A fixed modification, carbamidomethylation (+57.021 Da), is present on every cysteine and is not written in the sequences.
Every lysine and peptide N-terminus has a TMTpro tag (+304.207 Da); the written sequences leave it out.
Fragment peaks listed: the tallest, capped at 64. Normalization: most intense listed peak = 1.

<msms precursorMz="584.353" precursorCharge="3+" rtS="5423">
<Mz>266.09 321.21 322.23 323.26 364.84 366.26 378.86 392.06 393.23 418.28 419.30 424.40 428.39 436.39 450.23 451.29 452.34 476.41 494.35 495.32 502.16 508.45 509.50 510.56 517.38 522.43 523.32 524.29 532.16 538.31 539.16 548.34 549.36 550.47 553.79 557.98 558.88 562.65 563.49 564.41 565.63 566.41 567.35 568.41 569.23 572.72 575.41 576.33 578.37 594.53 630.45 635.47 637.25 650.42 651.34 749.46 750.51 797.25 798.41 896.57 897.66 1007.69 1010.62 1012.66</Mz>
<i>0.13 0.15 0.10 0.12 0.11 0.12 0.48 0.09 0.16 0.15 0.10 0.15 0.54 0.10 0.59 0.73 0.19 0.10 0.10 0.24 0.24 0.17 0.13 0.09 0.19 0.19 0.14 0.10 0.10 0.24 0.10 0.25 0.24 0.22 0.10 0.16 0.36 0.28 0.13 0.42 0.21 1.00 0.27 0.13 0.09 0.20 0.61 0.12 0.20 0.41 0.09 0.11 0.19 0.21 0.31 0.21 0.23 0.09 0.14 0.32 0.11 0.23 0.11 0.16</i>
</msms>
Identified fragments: 451.29 = y1 | 564.41 = y2 | 635.47 = y3 | 749.46 = y4 | 896.57 = y5 | 418.28 = b1 | 378.86 = b4²⁺ | 428.39 = b5²⁺ | 558.88 = b7²⁺ | 594.53 = b8²⁺ | 651.34 = b9²⁺ | 452.34 = y1 M+1 | 897.66 = y5 M+1
Rank 1: LSNHVFNALK
Match probability: 0.99
Not ruled out: none close
PTMs: only the fixed ones
Intensity explained: 31%
Bonds covered: 7 of 9
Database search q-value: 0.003
Protein match: Serine/threonine-protein kinase RIO3 (RIOK3, O14730)
Location: 198-207
Residues the ladder does not order: S2-H4

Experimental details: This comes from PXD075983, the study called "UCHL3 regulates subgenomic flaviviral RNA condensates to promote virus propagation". The sample comes from Homo sapiens. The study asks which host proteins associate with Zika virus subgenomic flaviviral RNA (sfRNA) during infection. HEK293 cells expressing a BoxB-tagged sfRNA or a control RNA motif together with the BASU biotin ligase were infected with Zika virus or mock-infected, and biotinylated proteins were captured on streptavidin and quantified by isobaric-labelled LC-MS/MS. Recorded for this sample: strain: HEK293; material: streptavidin pulldown of cell lysate; extract: biotinylated proteins (BASU proximity labelling, streptavidin enrichment); mixed conditions: ZIKV sfRNA-BoxB or control RNA motif, Zika virus or mock infection. The proteins underwent trypsin digestion. Acquired on Q Exactive HF with CID. Fragments were measured at unit resolution, so match them within 0.5 m/z.